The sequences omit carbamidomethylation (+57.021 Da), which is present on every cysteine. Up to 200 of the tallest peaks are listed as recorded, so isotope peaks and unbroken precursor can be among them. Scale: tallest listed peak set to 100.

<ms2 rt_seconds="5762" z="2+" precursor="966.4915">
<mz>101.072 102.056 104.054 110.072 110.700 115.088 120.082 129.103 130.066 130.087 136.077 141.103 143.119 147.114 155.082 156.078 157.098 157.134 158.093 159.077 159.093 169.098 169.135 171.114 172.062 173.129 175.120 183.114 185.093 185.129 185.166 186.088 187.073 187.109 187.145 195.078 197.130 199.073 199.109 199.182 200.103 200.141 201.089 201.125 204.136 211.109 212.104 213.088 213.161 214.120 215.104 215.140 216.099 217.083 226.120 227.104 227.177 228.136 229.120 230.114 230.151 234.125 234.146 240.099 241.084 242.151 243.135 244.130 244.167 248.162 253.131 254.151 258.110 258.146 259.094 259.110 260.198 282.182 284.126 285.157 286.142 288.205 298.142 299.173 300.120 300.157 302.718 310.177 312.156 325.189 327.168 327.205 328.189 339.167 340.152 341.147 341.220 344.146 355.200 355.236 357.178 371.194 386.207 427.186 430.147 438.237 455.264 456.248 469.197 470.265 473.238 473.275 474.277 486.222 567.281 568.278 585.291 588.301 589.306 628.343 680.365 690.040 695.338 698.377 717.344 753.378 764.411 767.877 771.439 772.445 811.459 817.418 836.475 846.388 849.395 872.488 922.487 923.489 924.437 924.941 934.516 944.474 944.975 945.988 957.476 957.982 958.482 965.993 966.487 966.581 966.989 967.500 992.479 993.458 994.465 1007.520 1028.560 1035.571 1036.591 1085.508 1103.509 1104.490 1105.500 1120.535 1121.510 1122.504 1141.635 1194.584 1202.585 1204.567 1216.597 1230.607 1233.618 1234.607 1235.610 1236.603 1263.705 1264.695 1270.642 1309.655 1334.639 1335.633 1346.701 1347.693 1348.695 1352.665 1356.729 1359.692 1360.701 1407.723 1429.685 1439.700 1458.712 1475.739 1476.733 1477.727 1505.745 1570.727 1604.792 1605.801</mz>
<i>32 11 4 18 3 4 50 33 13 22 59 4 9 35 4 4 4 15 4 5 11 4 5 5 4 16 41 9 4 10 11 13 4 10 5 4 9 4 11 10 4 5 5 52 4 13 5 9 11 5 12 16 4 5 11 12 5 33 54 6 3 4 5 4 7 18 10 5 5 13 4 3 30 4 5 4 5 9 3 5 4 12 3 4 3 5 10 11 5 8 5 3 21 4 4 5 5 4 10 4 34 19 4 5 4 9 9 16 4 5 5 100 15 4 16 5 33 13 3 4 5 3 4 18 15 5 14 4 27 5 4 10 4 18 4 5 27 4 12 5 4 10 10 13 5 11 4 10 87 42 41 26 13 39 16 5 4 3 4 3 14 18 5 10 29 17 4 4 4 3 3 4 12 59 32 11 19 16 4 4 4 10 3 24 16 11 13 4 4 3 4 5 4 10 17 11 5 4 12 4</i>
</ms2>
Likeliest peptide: EVVQEILQFQ[Deamidated]EDPQTK (0.99)
Modifications: deamidation on Q10 | Chemical formula: C85H134N20O31 | Calculated mass: 1930.9524 Da | Mass error: +8.3 ppm | Matched intensity: 59% | Backbone bonds with an ion: 13 of 15 | From protein: Periplakin (PPL, O60437) | Organism: Homo sapiens
Identified fragments: 101.072 [Imm-Q], 102.056 [a1], 120.082 [Imm-F], 129.103 [y1-H2O], 130.087 [y1-NH3], 147.114 [y1], 185.093 [DP-CO internal], 199.182 [IL-CO internal], 200.141 [VQ-CO internal], 201.125 [a2], 211.109 [b2-H2O], 212.104 [QT-H2O internal], 213.088 [DP internal], 215.140 [EI-CO internal], 226.120 [PQ internal], 227.177 [IL internal], 228.136 [VQ internal], 229.120 [b2], 230.114 [QT internal], 230.151 [y2-H2O], 240.099 [QE-H2O internal], 241.084 [Q[Deamidated]E-H2O internal], 242.151 [LQ internal], 243.135 [EI internal], 248.162 [y2], 258.110 [QE internal], 259.094 [Q[Deamidated]E internal], 259.110 [QE internal iso1], 310.177 [b3-H2O], 327.168 [PQT internal], 327.205 [VVQ internal], 328.189 [b3], 339.167 [VQE-H2O internal], 341.147 [DPQ internal], 355.236 [ILQ internal], 357.178 [VQE internal], 371.194 [QEI internal], 438.237 [b4-H2O], 455.264 [y4-H2O], 456.248 [b4], 470.265 [VQEI internal], 473.275 [y4], 474.277 [y4 iso1], 567.281 [b5-H2O], 585.291 [b5], 588.301 [y5], 589.306 [y5 iso1], 680.365 [b6-H2O], 698.377 [b6], 717.344 [y6], 811.459 [b7], 846.388 [y7], 922.487 [b8-NH3], 923.489 [b8-NH3 iso1], 957.476 [p-H2O^2], 957.982 [p-NH3^2], 958.482 [p-NH3^2 iso1], 966.487 [p^2], 966.989 [p^2 iso1], 993.458 [y8], 994.465 [y8 iso1], 1103.509 [y9-H2O], 1104.490 [y9-NH3], 1105.500 [y9-NH3 iso1], 1121.510 [y9], 1122.504 [y9 iso1], 1216.597 [y10-H2O], 1234.607 [y10], 1235.610 [y10 iso1], 1236.603 [y10 iso2], 1347.693 [y11], 1348.695 [y11 iso1], 1458.712 [y12-H2O], 1476.733 [y12], 1477.727 [y12 iso1], 1604.792 [y13], 1605.801 [y13 iso1]

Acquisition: The sample is from Homo sapiens. Sample details: material: saliva; clinical group: healthy; fraction: 5. Digested with trypsin. MS/MS fragmentation: HCD.